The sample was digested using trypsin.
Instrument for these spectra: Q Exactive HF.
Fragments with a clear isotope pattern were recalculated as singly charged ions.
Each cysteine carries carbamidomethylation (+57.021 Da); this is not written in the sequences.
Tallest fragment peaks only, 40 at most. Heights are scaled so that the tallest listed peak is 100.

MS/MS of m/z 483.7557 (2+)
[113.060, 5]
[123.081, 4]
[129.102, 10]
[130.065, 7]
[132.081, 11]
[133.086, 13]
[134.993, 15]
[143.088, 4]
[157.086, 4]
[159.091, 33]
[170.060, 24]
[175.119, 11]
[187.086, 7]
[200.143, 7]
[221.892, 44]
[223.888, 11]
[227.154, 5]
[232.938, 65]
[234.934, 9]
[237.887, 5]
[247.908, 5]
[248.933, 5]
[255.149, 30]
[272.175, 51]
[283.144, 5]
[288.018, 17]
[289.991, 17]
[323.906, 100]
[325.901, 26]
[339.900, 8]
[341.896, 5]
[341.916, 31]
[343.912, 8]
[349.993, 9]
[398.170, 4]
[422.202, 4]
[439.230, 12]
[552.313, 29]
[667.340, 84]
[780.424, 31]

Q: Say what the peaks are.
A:
159.091,immonium W
175.119,y1+
272.175,a2+
422.202,y3-NH3+
439.230,y3+
552.313,y4+
667.340,y5+
780.424,y6+

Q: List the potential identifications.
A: WIDIYTR [very strong]